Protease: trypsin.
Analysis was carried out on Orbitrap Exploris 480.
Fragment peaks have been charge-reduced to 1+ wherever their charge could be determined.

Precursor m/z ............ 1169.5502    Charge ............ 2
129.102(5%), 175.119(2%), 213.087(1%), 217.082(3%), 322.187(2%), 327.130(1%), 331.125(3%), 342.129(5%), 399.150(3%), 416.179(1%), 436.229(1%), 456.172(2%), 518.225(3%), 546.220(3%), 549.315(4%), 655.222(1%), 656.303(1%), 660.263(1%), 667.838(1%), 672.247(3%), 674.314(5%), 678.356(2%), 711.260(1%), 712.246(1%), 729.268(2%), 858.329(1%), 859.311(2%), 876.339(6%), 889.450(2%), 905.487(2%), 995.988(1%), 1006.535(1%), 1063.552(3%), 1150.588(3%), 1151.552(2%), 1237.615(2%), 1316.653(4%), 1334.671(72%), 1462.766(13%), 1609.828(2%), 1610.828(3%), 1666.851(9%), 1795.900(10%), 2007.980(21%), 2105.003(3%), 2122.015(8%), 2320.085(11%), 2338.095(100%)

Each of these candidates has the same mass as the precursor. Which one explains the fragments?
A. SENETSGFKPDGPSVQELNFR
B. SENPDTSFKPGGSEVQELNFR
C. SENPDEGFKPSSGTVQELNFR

Answer: C
Matched b and y ion counts: 11 for A, 11 for B and 23 for C.

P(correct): 0.99
Annotation:
175.119,y1
213.087,PD internal
217.082,b2
322.187,y2
327.130,NPD internal
331.125,b3
342.129,PDE internal
399.150,PDEG internal
436.229,y3
456.172,ENPD internal
546.220,PDEGF internal
549.315,y4
655.222,b6-NH3
667.838,y12^2
672.247,b6
674.314,PDEGFK internal
678.356,y5
711.260,b7-H2O
712.246,b7-NH3
729.268,b7
858.329,b8-H2O
859.311,b8-NH3
876.339,b8
889.450,y16-H2O^2
905.487,y7
995.988,y18-NH3^2
1006.535,y8
1063.552,y9
1150.588,y10
1237.615,y11
1316.653,y12-H2O
1334.671,y12
1462.766,y13
1609.828,y14
1610.828,y14 iso1
1666.851,y15
1795.900,y16
2007.980,y18
2105.003,y19-NH3
2122.015,y19
2338.095,prec